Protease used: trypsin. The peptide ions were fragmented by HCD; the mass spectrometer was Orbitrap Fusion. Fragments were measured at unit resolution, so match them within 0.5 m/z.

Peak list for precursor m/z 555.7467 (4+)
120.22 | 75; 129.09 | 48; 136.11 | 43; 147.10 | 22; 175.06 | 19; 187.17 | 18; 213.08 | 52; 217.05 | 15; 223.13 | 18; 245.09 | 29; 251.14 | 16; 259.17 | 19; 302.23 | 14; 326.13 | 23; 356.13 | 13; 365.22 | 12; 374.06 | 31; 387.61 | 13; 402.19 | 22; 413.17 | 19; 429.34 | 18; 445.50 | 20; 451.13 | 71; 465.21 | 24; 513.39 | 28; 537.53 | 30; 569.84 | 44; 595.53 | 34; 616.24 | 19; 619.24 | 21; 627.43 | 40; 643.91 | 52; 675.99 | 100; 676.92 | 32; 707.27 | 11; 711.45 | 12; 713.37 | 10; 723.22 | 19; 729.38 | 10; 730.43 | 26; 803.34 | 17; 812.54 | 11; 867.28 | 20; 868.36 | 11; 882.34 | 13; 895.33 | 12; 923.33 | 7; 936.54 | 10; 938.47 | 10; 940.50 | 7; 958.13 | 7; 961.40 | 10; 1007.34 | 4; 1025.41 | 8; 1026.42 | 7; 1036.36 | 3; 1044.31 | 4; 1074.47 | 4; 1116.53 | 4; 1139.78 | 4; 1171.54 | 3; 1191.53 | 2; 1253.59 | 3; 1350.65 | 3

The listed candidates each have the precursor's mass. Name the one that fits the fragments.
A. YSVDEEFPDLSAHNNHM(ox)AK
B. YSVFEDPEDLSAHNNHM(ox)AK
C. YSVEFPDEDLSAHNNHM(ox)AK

A, sequence YSVDEEFPDLSAHNNHM(ox)AK.

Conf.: secure, 99%
Interpreted peaks:
  120.22 Imm-F
  129.09 y1-H2O
  136.11 Imm-Y
  147.10 y1
  223.13 a2
  251.14 b2
  365.22 y3
  451.13 y12(3+)
  465.21 b4
  513.39 y9(2+)
  569.84 y10(2+)
  616.24 y5
  627.43 y11(2+)
  675.99 y12(2+)
  713.37 y6-NH3
  723.22 b6
  730.43 y6
  803.34 b14(2+)
  867.28 y7
  868.36 y7+i
  938.47 y8
  1025.41 y9
  1253.59 y11
  1350.65 y12